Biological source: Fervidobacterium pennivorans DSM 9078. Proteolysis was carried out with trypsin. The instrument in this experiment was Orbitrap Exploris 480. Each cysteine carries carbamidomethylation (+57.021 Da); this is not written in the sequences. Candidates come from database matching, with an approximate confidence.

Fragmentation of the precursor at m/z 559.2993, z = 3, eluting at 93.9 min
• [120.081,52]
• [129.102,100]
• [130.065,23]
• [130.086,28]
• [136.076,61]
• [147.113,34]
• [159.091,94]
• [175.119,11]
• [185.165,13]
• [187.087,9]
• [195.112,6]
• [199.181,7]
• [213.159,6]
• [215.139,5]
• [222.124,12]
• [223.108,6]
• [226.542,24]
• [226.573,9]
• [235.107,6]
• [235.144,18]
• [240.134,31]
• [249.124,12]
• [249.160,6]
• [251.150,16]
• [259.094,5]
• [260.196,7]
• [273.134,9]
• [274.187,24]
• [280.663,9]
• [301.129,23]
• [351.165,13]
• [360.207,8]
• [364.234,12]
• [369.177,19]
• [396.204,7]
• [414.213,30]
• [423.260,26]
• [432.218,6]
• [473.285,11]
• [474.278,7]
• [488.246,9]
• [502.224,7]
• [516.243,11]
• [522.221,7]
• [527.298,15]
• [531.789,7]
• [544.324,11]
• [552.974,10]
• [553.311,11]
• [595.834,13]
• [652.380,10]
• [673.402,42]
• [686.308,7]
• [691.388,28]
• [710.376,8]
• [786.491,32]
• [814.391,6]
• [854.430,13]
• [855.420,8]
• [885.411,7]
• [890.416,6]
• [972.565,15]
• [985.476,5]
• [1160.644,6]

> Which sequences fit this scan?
{"(pyro)-QKEFSTWLLHYLK": "firm"}

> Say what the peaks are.
129.102: y1-H2O | 159.091: imm W | 136.076: imm Y | 120.081: imm F | 673.402: y5 | 147.113: y1 | 786.491: y6 | 240.134: b2 | 414.213: internal LHY | 130.086: y1-NH3 | 423.260: y3 | 301.129: internal HY | 369.177: b3 | 251.150: internal LH | 972.565: y7 | 527.298: internal LLHY | 351.165: b3-H2O | 222.124: b2-H2O | 364.234: internal LLH | 516.243: b4 | 280.663: y4++ | 273.134: internal HY-CO | 260.196: y2 | 686.308: b6-H2O | 223.108: b2-NH3 | 235.107: internal FS | 1160.644: y9 | 985.476: b8-H2O

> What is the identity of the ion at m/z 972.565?
m/z 972.565 is due to y7, that is, the last 7 residues (WLLHYLK), charge 1+.

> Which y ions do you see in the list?
y1, y2, y3, y4, y5, y6, y7 and y9.

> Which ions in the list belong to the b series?
b2, b3 and b4.

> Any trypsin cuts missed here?
1 missed, following K2.